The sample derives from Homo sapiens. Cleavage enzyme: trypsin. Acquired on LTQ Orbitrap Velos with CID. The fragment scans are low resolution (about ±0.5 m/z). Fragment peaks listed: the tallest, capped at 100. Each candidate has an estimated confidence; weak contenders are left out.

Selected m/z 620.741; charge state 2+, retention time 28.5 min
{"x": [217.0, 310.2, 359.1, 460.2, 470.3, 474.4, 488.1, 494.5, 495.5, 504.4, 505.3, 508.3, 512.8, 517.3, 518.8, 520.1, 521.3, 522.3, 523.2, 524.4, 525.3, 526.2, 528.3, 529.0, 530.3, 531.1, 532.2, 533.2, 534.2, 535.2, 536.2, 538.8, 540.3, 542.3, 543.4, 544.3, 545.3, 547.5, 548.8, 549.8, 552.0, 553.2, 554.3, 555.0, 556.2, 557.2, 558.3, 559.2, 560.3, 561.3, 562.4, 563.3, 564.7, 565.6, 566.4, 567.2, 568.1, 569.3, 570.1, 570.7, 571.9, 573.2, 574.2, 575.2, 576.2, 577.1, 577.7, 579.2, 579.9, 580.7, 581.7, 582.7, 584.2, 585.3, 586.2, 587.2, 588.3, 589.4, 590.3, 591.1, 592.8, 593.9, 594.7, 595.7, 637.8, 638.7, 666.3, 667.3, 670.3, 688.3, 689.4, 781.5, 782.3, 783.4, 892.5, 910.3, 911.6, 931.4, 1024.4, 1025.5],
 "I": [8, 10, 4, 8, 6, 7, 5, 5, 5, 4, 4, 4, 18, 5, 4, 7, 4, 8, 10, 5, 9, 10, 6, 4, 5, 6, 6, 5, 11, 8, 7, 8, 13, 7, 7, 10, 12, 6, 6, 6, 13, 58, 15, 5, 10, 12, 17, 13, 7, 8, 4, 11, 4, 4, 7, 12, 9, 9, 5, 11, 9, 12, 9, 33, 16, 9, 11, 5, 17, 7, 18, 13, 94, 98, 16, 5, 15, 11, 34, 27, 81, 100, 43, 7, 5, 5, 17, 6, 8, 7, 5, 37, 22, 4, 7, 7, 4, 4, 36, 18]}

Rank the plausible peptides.
SENEDIY[+79.9663]YK, probability 95%

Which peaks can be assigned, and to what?
- y3, 553.2
- y5, 781.5
- y7, 1024.4
- b5, 575.2
- y5 M+1, 782.3
- y7 M+1, 1025.5
- y7²⁺, 512.8
- y4, 666.3
- b5-NH3, 558.3
- b5 M+1, 576.2
- y3 M+1, 554.3
- b5-H2O, 557.2
- y2, 310.2
- b2, 217.0
- b4, 460.2
- b6-H2O, 670.3
- y6, 910.3
- b6, 688.3
- y4 M+1, 667.3
- b7, 931.4

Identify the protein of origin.
Adhesion G protein-coupled receptor L2 (ADGRL2, O95490), residues 1400 to 1408.

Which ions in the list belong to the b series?
b2, b4, b5, b6 and b7.

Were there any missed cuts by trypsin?
No site was missed.